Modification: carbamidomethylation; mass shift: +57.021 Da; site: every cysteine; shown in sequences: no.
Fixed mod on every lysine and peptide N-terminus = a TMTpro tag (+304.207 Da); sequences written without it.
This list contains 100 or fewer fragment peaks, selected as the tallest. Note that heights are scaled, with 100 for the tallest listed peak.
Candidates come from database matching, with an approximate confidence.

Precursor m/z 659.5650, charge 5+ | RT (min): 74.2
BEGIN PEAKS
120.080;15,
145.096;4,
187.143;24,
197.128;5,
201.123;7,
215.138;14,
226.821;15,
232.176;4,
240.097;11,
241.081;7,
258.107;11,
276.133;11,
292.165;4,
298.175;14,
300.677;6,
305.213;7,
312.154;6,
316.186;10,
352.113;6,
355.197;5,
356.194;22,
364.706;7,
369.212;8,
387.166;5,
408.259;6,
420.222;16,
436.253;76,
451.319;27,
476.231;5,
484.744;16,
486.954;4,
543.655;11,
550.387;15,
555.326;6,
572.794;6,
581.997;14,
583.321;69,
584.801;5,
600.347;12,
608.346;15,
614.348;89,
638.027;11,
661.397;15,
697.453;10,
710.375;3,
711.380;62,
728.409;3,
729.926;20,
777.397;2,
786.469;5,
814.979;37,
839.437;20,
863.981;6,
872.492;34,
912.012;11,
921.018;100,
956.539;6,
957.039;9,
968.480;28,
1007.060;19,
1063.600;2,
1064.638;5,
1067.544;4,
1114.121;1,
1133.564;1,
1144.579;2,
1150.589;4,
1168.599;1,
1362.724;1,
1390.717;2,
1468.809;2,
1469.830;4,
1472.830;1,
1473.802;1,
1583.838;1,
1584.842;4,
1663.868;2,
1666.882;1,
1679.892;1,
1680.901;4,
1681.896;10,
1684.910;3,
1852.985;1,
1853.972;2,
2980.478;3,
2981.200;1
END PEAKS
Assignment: MFQQEVTITAPN[Deamidated]GLHTRPAAQFVK (secure)
Chemical formula: C136[13C]14H239N35[15N]4O41S
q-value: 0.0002
Observed mass: 3292.789 Da
Stretches of unproven order: T16-R17, P18-Q21
Ion assignments: 451.319 y1+, 550.387 y2+, 697.453 y3+, 1064.638 y7+, 661.397 y9++, 729.926 y10++, 486.954 y10+++, 786.469 y11++, 814.979 y12++, 543.655 y12+++, 872.492 y13++, 581.997 y13+++, 921.018 y14++, 614.348 y14+++, 956.539 y15++, 638.027 y15+++, 1007.060 y16++, 1063.600 y17++, 1114.121 y18++, 436.253 b1+, 583.321 b2+, 711.380 b3+, 839.437 b4+, 968.480 b5+, 1067.544 b6+, 1168.599 b7+, 863.981 y13-NH3++, 912.012 y14-H2O++, 1150.589 b7-H2O+, 408.259 a1+, 555.326 a2+, 187.143 TI-CO internal, 197.128 TI-H2O internal, 201.123 VT internal, 215.138 TI internal, 240.097 QE-H2O internal, 258.107 QE internal, 276.133 FQ internal, 298.175 TIT-H2O internal, 316.186 TIT internal, 120.080 imm. F, 305.213 whole tag, 957.039 y15++ M+1

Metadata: Cleavage enzyme: trypsin. Acquisition instrument: Orbitrap Fusion Lumos.